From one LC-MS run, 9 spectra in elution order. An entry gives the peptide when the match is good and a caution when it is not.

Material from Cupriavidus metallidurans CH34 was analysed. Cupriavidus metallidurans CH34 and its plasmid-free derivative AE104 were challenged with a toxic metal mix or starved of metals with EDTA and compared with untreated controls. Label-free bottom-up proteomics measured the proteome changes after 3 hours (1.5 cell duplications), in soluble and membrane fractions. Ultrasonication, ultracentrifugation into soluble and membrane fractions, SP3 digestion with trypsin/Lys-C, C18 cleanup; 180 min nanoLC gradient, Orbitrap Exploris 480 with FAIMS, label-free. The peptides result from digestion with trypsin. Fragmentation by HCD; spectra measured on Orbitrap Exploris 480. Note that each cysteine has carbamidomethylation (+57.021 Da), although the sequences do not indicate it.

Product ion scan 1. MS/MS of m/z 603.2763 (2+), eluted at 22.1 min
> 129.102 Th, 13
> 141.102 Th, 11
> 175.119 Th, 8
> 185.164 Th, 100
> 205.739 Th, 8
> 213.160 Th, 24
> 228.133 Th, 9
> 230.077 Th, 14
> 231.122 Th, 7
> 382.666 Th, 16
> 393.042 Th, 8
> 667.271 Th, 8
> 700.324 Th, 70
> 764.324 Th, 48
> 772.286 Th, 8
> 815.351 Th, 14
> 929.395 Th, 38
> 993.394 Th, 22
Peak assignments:
| m/z | ion |
|---|---|
| 175.119 | y1+ |
| 667.271 | y5+ |
| 764.324 | y6+ |
| 382.666 | y6++ |
| 993.394 | y8+ |
| 213.160 | b2+ |
| 700.324 | y6-CH4SO+ |
| 815.351 | y7-CH4SO+ |
| 929.395 | y8-CH4SO+ |
| 185.164 | a2+ |
| 228.133 | IN internal |
| 230.077 | ND internal |
Likeliest peptide: VINDPSEM[Oxidation]ER
Estimated probability: 0.90
Next best: n/a
PTMs: oxidation on M8
Theoretical neutral mass: 1204.5394 Da
From protein: Phosphoenolpyruvate synthase (pps, Q1LNE0)

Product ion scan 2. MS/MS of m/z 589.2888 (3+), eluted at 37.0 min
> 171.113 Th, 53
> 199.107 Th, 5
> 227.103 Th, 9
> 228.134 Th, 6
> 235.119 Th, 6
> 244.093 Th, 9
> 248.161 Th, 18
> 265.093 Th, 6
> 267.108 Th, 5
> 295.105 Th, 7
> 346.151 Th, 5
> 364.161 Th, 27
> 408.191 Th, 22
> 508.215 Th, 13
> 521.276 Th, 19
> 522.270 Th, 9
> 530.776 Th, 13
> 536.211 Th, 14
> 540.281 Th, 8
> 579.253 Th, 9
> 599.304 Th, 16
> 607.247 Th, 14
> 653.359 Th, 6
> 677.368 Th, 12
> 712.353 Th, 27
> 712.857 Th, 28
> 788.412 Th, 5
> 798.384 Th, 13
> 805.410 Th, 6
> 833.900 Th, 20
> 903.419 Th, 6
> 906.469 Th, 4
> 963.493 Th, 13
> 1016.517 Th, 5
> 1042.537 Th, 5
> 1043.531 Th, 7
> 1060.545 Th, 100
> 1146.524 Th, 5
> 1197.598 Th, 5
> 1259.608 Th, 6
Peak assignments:
| m/z | ion |
|---|---|
| 248.161 | y2+ |
| 408.191 | y3+ |
| 521.276 | y4+ |
| 677.368 | y6+ |
| 906.469 | y8+ |
| 963.493 | y9+ |
| 1060.545 | y10+ |
| 530.776 | y10++ |
| 1197.598 | y11+ |
| 599.304 | y11++ |
| 712.353 | y13++ |
| 798.384 | y15++ |
| 833.900 | y16++ |
| 171.113 | b2+ |
| 228.134 | b3+ |
| 1146.524 | b12+ |
| 1042.537 | y10-H2O+ |
| 199.107 | PE-CO internal |
| 227.103 | PE internal |
| 235.119 | HP internal |
| 244.093 | AGD internal |
| 267.108 | EH internal |
| 346.151 | PEH-H2O internal |
| 364.161 | PEH internal |
| 540.281 | PGTQGV internal |
| 712.857 | y13++ iso1 |
Likeliest peptide: VAGDPEHPGTQGVLCTK
Estimated probability: 0.99
Next best: n/a
PTMs: only the fixed ones
Theoretical neutral mass: 1764.8465 Da
From protein: Molybdopterin oxidoreductase (Rmet_3151, Q1LIK3)

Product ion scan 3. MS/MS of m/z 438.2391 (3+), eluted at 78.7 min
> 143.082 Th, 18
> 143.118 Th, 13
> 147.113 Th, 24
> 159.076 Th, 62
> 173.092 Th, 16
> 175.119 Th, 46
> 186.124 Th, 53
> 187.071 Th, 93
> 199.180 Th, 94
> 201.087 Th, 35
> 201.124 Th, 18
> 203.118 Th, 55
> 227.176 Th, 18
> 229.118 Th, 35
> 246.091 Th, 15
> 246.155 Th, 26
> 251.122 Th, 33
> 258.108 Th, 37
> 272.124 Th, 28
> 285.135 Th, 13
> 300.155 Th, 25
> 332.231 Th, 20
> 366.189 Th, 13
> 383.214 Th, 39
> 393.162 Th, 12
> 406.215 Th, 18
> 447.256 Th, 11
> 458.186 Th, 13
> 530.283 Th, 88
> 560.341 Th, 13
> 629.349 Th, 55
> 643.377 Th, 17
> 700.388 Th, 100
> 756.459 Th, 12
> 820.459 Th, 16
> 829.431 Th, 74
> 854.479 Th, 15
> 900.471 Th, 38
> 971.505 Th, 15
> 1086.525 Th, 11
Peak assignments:
| m/z | ion |
|---|---|
| 175.119 | y1+ |
| 246.155 | y2+ |
| 383.214 | y3+ |
| 530.283 | y4+ |
| 629.349 | y5+ |
| 700.388 | y6+ |
| 829.431 | y7+ |
| 900.471 | y8+ |
| 971.505 | y9+ |
| 1086.525 | y10+ |
| 227.176 | b2+ |
| 366.189 | y3-NH3+ |
| 406.215 | y7-H2O++ |
| 199.180 | a2+ |
| 143.082 | AA internal |
| 159.076 | DA-CO internal |
| 173.092 | AE-CO internal |
| 187.071 | DA internal |
| 201.087 | AE internal |
| 201.124 | LD-CO internal |
| 229.118 | LD internal |
| 258.108 | DAA internal |
| 272.124 | AAE internal |
| 285.135 | FH internal |
| 300.155 | LDA internal |
Likeliest peptide: ILDAAEAVFHAR
Estimated probability: 0.99
Next best: n/a
PTMs: none
Theoretical neutral mass: 1311.6935 Da
From protein: DNA-binding transcriptional repressor (acrR, Q1LHB7)
Looks chimeric with: FMNVLM[Oxidation]LDGKK, 3+, precursor 437.90. Ions: y1+ 147.113, y3+ 332.231, b3+ 393.162, y4+ 447.256, y5+ 560.341, y7+ 820.459

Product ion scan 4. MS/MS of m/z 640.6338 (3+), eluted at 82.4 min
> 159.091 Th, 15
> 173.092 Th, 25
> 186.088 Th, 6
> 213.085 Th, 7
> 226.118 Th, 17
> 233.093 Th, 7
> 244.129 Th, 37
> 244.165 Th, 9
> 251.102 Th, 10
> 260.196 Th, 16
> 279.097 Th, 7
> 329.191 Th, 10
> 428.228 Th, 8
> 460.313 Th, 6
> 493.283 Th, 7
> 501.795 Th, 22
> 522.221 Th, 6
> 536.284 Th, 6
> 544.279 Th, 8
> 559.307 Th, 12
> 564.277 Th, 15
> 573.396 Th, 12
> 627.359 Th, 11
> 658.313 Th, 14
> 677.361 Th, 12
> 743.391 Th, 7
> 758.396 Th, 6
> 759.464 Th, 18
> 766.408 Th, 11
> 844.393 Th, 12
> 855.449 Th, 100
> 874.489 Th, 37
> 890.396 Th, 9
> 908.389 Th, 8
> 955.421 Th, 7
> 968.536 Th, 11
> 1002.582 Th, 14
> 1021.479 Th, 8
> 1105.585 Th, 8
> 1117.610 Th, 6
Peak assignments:
| m/z | ion |
|---|---|
| 244.165 | y2+ |
| 544.279 | y5+ |
| 658.313 | y6+ |
| 844.393 | y7+ |
| 955.421 | y8-NH3+ |
| 159.091 | imm W |
Likeliest peptide: TDGFSAINAAQWNADNPK
Estimated probability: 0.60
Next best: n/a
Looks chimeric with: TAAM[Oxidation]PDITHIPMGQIPGR, 3+, precursor 641.33. Ions: b2+ 173.092, b3+ 244.129, y3+ 329.191, y6+ 627.359, y7+ 758.396, y8+ 855.449, y9+ 968.536

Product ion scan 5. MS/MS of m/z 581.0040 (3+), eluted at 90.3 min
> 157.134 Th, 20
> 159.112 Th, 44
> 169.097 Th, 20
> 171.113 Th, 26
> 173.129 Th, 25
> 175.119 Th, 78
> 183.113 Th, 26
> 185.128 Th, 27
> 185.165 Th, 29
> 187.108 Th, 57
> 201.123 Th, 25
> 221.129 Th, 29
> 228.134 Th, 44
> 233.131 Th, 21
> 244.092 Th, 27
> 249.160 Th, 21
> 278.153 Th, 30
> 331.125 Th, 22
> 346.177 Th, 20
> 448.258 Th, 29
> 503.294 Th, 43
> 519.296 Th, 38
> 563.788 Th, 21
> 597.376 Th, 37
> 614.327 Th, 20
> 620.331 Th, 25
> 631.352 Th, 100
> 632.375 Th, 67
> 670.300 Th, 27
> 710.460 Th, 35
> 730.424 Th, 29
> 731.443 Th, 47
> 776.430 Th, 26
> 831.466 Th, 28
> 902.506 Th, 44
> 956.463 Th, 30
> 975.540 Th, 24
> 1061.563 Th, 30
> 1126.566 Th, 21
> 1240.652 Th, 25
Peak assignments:
| m/z | ion |
|---|---|
| 175.119 | y1+ |
| 503.294 | y4+ |
| 631.352 | y5+ |
| 730.424 | y6+ |
| 831.466 | y7+ |
| 902.506 | y8+ |
| 519.296 | y14+++ |
| 597.376 | b6+ |
| 710.460 | b7+ |
| 614.327 | y5-NH3+ |
| 1240.652 | y11-H2O+ |
| 169.097 | b2-NH3+ |
Likeliest peptide: KGVVVNIEATVQSIQR
Estimated probability: 0.99
Next best: n/a
PTMs: none
Theoretical neutral mass: 1739.9894 Da
From protein: Cell division protein FtsA (ftsA, Q1LIN0)

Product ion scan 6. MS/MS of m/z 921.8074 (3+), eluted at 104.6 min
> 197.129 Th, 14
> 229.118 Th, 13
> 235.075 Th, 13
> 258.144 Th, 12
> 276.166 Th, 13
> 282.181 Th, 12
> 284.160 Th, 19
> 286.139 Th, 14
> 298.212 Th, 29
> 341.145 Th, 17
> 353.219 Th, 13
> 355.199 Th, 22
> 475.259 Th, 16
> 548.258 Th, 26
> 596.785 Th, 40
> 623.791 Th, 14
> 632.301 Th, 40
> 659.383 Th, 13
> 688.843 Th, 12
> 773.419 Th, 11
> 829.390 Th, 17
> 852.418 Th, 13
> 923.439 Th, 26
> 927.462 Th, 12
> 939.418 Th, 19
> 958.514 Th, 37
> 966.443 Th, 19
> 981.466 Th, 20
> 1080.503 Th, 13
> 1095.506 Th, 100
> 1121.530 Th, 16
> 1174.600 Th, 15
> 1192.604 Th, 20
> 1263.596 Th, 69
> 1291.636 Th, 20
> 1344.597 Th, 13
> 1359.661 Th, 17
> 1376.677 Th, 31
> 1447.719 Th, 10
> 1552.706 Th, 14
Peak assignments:
| m/z | ion |
|---|---|
| 276.166 | y2+ |
| 475.259 | y4+ |
| 659.383 | y6+ |
| 773.419 | y7+ |
| 958.514 | y9+ |
| 1359.661 | y13+ |
| 235.075 | b2+ |
| 966.443 | b9+ |
| 1192.604 | b11+ |
| 1174.600 | b11-H2O+ |
Likeliest peptide: SM[Oxidation]PTAPHEVLLVIDANTGQNALAQTR
Estimated probability: 0.90
Next best: n/a
PTMs: oxidation on M2
Theoretical neutral mass: 2762.4021 Da
From protein: Signal recognition particle receptor FtsY (ftsY, Q1LRQ9)

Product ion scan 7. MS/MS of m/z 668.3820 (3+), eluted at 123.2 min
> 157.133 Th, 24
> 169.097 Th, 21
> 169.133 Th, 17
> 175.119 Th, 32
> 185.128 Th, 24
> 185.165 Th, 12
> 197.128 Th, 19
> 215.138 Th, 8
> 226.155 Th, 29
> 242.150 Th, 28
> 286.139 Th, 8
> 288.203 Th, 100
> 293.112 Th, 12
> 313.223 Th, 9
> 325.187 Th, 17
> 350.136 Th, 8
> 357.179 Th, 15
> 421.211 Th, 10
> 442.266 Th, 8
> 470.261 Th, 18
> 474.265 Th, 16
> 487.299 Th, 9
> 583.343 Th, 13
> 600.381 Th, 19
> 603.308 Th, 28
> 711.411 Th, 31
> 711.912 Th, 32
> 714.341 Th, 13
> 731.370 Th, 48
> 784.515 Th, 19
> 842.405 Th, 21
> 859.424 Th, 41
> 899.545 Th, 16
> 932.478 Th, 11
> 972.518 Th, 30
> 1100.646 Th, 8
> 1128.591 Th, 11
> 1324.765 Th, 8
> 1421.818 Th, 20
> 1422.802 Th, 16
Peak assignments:
| m/z | ion |
|---|---|
| 175.119 | y1+ |
| 288.203 | y2+ |
| 487.299 | y4+ |
| 600.381 | y5+ |
| 784.515 | y7+ |
| 899.545 | y8+ |
| 1324.765 | y12+ |
| 1421.818 | y13+ |
| 711.411 | y13++ |
| 169.097 | b2+ |
| 357.179 | b4+ |
| 286.139 | STP internal |
| 711.912 | y13++ iso1 |
Likeliest peptide: PASTPKPPQSLDALLAQLR
Estimated probability: 0.99
Next best: n/a
PTMs: none
Theoretical neutral mass: 2002.1211 Da
From protein: Transcriptional regulator (Rmet_0343, Q1LRJ7)
Looks chimeric with: LAGVEIYEGVLQQEADIR, 3+, precursor 668.35. Ions: b2+ 185.128, b3+ 242.150, b5+ 470.261, y4+ 474.265, b6+ 583.343, y5+ 603.308, y6+ 731.370, y7+ 859.424, b9+ 932.478, y8+ 972.518

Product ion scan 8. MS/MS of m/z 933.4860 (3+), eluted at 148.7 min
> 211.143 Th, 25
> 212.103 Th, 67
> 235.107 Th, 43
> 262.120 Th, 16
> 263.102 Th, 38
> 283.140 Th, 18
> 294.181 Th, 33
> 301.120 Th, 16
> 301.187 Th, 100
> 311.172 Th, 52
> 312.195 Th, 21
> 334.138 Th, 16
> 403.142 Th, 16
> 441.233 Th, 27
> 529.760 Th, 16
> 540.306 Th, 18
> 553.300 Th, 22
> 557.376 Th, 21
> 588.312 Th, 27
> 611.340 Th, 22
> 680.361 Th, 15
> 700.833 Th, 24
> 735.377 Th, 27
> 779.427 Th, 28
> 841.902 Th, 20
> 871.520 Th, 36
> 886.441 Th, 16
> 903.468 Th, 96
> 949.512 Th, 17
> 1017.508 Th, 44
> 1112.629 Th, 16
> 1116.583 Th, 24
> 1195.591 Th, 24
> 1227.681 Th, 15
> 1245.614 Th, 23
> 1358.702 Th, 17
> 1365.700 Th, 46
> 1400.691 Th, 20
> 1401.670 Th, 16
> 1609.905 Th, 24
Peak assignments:
| m/z | ion |
|---|---|
| 588.312 | y5+ |
| 735.377 | y6+ |
| 903.468 | y8+ |
| 1017.508 | y9+ |
| 1116.583 | y10+ |
| 1245.614 | y11+ |
| 1358.702 | y12+ |
| 263.102 | b2+ |
| 334.138 | b3+ |
| 886.441 | y8-NH3+ |
| 235.107 | a2+ |
| 283.140 | NPA internal |
| 311.172 | VPN internal |
| 441.233 | PITE internal |
| 540.306 | PITEV internal |
| 553.300 | PNVLE internal |
| 611.340 | PITEVA internal |
Likeliest peptide: DFAPITEVASVPNVLEVNPAFAQQNK
Estimated probability: 0.90
Next best: n/a
PTMs: none
Theoretical neutral mass: 2797.4287 Da
From protein: Extra-cytoplasmic Solute Receptor protein (bug, Q1LIK9)

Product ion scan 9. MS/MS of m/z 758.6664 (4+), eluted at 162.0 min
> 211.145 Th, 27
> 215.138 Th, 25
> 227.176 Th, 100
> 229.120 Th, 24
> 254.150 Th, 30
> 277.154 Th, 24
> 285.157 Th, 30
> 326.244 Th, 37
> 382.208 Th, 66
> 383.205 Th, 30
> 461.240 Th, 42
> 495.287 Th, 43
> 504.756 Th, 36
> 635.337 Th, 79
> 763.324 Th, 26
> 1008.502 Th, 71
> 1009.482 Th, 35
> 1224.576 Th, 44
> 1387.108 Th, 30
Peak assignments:
| m/z | ion |
|---|---|
| 635.337 | y5+ |
| 1008.502 | y8+ |
| 504.756 | y8++ |
| 1224.576 | y10+ |
| 227.176 | b2+ |
| 326.244 | b3+ |
| 229.120 | ID internal |
| 254.150 | PGV internal |
| 277.154 | LY internal |
| 285.157 | GVQ internal |
| 382.208 | PGVQ internal |
Likeliest peptide: LLVVGGAGSLYVAPGVQLIDTPEFPDLYK
Estimated probability: 0.60
Next best: n/a